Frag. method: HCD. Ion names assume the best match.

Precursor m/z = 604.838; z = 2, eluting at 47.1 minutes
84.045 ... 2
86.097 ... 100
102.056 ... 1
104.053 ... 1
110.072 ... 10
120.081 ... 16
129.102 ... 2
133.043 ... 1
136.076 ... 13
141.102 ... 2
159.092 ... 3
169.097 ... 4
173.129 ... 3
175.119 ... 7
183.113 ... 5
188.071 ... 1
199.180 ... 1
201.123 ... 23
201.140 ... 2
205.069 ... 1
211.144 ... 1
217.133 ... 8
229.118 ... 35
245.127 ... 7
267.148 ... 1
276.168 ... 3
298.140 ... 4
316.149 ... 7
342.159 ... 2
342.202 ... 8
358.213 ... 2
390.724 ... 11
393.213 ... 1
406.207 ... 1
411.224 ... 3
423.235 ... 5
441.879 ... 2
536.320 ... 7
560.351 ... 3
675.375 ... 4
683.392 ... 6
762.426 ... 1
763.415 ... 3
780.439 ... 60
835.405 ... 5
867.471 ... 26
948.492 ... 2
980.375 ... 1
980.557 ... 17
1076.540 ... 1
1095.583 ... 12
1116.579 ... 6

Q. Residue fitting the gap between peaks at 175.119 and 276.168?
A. The distance between the peaks is 101.049, which fits the residue mass of threonine (T), 101.048.

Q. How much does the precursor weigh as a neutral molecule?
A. Result 1207.661 Da; calc: (m/z − 1.00728) × 2.

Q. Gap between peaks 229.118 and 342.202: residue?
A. A gap of 113.084 fits leucine or isoleucine (L/I), residue mass 113.084.

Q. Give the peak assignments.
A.
  175.119 y1 +R
  276.168 y2 +T
  423.235 y3 +F
  536.320 y4 +L
  683.392 y5 +F
  780.439 y6 +P
  390.724 y6²⁺
  867.471 y7 +S
  980.557 y8 +L
  1095.583 y9 +D
  229.118 b2 +ID
  342.202 b3 +L
  406.207 y3-NH3
  762.426 y6-H2O
  763.415 y6-NH3
  411.224 b4-H2O
  201.123 a2
  217.133 internal PF-CO
  245.127 internal PF
  298.140 internal DLS-H2O
  316.149 internal DLS
  358.213 internal PFL
  86.097 L/I immonium
  120.081 F immonium

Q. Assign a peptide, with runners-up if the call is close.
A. IDLSPFLFTR [99%]

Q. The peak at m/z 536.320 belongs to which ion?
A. m/z 536.320 is due to y4, that is, the last 4 residues (LFTR), charge 1+.